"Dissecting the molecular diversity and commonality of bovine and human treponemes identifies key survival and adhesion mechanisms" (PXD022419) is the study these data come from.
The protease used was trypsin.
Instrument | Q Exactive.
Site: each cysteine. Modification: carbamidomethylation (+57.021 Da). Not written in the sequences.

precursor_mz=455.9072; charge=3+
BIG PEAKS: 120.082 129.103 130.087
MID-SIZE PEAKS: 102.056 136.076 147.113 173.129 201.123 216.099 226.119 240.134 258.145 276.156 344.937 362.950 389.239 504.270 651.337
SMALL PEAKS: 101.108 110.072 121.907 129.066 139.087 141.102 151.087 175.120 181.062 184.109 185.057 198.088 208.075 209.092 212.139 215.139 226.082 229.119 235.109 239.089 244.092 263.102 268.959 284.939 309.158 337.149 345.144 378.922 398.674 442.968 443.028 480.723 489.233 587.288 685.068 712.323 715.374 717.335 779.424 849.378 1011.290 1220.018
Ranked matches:
1. KTNENKFDIEK: firm
Modifications: none | Chemical formula: C59H96N16O21 | Theoretical neutral mass: 1364.6936 Da | Precursor error: +4.5 ppm | Bond coverage: 6 of 10 | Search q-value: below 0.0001 | Order not fixed by the main ion series: K1-N5
Peaks accounted for:
| m/z | ion |
|---|---|
| 147.113 | y1 +K |
| 276.156 | y2 +E |
| 389.239 | y3 +I |
| 504.270 | y4 +D |
| 651.337 | y5 +F |
| 779.424 | y6 +K |
| 587.288 | b5 |
| 715.374 | b6 +K |
| 489.233 | b8 2+ +FD |
| 129.103 | y1-H2O |
| 130.087 | y1-NH3 |
| 258.145 | y2-H2O |
| 212.139 | b2-H2O |
| 480.723 | b8-NH3 2+ |
| 101.108 | a1 |
| 198.088 | int(TN-H2O) |
| 201.123 | int(DI-CO) |
| 216.099 | int(TN) |
| 226.082 | int(NE-H2O) |
| 229.119 | int(DI) |
| 235.109 | int(FD-CO) |
| 244.092 | int(NE) |
| 263.102 | int(FD) |
| 345.144 | int(TNE) |
| 102.056 | Imm-E |
| 120.082 | Imm-F |